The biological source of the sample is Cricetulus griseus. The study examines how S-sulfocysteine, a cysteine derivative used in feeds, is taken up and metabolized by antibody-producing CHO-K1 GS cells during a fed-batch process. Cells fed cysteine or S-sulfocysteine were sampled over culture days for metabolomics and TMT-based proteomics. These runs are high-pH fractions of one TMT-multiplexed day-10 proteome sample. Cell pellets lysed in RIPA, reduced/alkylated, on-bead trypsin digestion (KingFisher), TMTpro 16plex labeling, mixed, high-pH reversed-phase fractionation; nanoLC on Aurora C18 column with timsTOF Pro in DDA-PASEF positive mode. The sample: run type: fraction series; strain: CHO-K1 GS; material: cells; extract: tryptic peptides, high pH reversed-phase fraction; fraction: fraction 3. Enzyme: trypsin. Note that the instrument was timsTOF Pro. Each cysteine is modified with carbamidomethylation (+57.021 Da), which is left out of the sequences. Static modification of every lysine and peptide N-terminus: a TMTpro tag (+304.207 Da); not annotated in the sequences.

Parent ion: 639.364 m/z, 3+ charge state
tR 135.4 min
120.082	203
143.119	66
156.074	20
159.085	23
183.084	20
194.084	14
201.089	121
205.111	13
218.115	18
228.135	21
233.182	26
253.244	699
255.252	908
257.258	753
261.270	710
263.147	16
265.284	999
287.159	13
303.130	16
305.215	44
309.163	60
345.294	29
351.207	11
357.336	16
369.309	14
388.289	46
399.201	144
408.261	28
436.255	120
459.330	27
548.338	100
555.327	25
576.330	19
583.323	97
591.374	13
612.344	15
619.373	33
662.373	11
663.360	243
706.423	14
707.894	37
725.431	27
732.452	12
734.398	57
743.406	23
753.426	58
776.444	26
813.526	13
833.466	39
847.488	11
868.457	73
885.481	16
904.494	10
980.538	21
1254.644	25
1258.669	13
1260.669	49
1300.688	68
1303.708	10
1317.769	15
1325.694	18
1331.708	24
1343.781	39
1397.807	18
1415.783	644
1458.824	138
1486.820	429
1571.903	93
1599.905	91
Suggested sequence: MFGIDKDAIVQA, probability 99%
PTMs: only the fixed ones
Calculated monoisotopic mass: 1915.0734 Da
Explained intensity: 33%
Cleavages seen: 8 of 11
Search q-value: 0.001
Protein: Transketolase (Tkt, G3GUU5)
Termini: one end was not made by the enzyme
Stretches of unproven order: G3-I4, K6-D7, Q11-A12
Peaks accounted for: 120.082 imm F, 201.089 y2-NH3, 218.115 y2, 305.215 tag ion, 408.261 a1, 436.255 b1, 555.327 a2, 583.323 b2, 612.344 a3, 619.373 internal-KDA, 663.360 internal-DKD, 725.431 a4, 732.452 internal-KDAI, 734.398 internal-DKDA, 753.426 b4, 776.444 internal-IDKD, 868.457 b5, 1415.783 b7, 1458.824 a8, 1486.820 b8, 1571.903 a9, 1599.905 b9